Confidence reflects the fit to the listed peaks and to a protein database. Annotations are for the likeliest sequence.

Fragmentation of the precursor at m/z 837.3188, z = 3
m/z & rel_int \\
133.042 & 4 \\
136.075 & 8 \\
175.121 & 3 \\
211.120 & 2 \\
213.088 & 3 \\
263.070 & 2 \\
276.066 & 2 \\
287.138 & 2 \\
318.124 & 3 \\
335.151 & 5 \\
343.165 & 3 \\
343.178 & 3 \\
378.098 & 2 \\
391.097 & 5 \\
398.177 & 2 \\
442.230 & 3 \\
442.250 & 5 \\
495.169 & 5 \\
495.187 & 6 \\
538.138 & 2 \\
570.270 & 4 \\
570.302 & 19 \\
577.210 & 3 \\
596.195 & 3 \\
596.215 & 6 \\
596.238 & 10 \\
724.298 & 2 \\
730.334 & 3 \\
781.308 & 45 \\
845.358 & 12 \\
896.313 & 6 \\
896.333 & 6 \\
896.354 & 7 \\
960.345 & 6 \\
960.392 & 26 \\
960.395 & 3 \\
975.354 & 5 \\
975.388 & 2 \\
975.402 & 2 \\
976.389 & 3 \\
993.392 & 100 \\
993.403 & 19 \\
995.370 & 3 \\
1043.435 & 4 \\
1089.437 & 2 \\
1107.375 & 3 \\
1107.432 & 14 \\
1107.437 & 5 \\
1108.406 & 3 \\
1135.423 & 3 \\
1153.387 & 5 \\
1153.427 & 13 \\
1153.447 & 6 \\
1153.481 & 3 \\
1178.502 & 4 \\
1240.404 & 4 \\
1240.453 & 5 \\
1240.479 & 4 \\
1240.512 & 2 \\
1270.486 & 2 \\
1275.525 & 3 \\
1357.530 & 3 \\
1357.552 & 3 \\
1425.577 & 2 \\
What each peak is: C(cam) immonium (133.042), Y immonium (136.075), y1 (175.121), b2-NH3 (211.120), int(PD) (213.088), int(DM(+15.99)) (263.070), int(C(+57.02)D) (276.066), int(GQT) (287.138), y2-NH3 (318.124), y2 (335.151), int(DVQ) (343.165), b3 (343.178), int(DDM(+15.99)) (378.098), int(C(+57.02)DD) (391.097), b4 (442.250), y3 (495.187), int(C(+57.02)DDM(+15.99)) (538.138), b5 (570.302), y9(2+) (577.210), y4 (596.238), y5 (724.298), b6 (730.334), y6 (781.308), b7 (845.358), y7 (896.333), b8 (960.392), y8-H2O (975.388), y8-NH3 (976.389), y8 (993.392), b9-CH4SO (1043.435), b9-H2O (1089.437), b9 (1107.432), y9-H2O (1135.423), y9 (1153.427), y10 (1240.453), b10 (1270.486), b11 (1357.530)
Peptide: ARDVQC(+57.02)DDM(+15.99)YSC(+57.02)PDGQTC(+57.02)C(+57.02)R [0.99]
Elemental formula: C94H148N32O39S5
Error: +6.4 ppm
Bonds covered: 17 of 19
Source protein: Granulin L homeolog isoform X1 (grn.L, A0A1L8ES81)
Species: Xenopus laevis
Measured neutral mass: 2508.935 Da
Residues the ladder does not order: A1-D3

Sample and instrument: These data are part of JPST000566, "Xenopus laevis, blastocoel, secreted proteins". Organism: Xenopus laevis. NanoLC-MS/MS with miniaturized spray columns on Orbitrap Fusion Lumos, TripleTOF 5600 or Q Exactive. The enzyme used for digestion was trypsin.